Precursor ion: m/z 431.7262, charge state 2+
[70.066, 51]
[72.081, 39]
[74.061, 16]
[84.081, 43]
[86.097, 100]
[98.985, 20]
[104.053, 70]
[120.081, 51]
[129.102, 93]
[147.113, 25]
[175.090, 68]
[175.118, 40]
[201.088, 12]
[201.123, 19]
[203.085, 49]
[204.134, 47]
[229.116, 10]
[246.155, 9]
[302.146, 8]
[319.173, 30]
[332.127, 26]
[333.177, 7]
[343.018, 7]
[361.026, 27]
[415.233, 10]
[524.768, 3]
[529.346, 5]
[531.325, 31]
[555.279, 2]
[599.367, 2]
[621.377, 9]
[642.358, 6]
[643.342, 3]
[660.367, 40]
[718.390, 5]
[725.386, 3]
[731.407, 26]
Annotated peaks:
72.081  V immonium
86.097  L/I immonium
104.053  M immonium
175.090  a2
175.118  y1
201.088  int(AE)
201.123  int(EV-CO)
203.085  b2
229.116  int(EV)
302.146  y3-NH3
319.173  y3
332.127  b3
415.233  y4-NH3
531.325  y5
642.358  y6-H2O
643.342  y6-NH3
660.367  y6
731.407  y7
Leading candidate: MAEVIGSR
How sure: 98%
PTMs: none | Elemental formula: C35H63N11O12S | Monoisotopic mass: 861.4378 Da | Precursor mass error: +0.0 ppm | Share of listed intensity explained: 58% | Backbone bonds with an ion: 5 of 7 | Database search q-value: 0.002 | Protein match: Midasin (Mdn1, A2ANY6) | Residues the ladder does not order: V4-I5, G6-S7

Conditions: Sample origin: Mus musculus. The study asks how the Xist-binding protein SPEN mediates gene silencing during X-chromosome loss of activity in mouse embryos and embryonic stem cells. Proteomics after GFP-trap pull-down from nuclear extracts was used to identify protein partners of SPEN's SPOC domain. Sample details: material: nuclear extract; extract: GFP-trap immunoprecipitate. Protease: trypsin. How were the spectra acquired? On Q Exactive HF-X, using HCD.